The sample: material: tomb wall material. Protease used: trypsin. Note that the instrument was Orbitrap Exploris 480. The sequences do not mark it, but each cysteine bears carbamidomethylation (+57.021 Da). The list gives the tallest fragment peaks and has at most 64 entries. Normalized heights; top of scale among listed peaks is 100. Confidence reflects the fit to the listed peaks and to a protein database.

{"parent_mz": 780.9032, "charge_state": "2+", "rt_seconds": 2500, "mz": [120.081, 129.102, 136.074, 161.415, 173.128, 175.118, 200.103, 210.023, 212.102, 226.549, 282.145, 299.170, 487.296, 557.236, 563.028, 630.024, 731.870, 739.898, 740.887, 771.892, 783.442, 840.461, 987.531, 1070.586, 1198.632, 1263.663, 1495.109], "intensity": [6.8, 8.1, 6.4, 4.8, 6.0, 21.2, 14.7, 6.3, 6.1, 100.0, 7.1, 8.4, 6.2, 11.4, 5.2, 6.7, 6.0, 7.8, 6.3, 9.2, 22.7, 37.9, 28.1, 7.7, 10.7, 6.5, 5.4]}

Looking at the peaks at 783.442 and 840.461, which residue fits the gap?
The gap amounts to 57.019; the matching residue is glycine (G) at residue mass 57.021.

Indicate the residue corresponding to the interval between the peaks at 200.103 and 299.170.
They sit 99.067 apart, and that matches valine (V) (residue mass 99.068).

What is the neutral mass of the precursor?
The calculation (m/z − 1.00728) × 2 returns 1559.792 Da.

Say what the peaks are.
y1 175.12
y5 487.30
y8 783.44
y9 840.46
y10 987.53
b2 200.10
b3 299.17
y12-CH4SO 1198.63
b3-NH3 282.15
b5-NH3 557.24
p-H2O^2+ 771.89
immonium F 120.08

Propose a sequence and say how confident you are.
QAVQM(+15.99)FGPAQAAVAR
Assignment confidence: near certain, 99%

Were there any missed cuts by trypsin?
No site was missed.

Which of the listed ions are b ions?
b2 and b3.

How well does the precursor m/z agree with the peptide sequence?
+2.6 ppm, based on a calculated m/z of 780.9012.

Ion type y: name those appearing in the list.
y1, y5, y8, y9 and y10.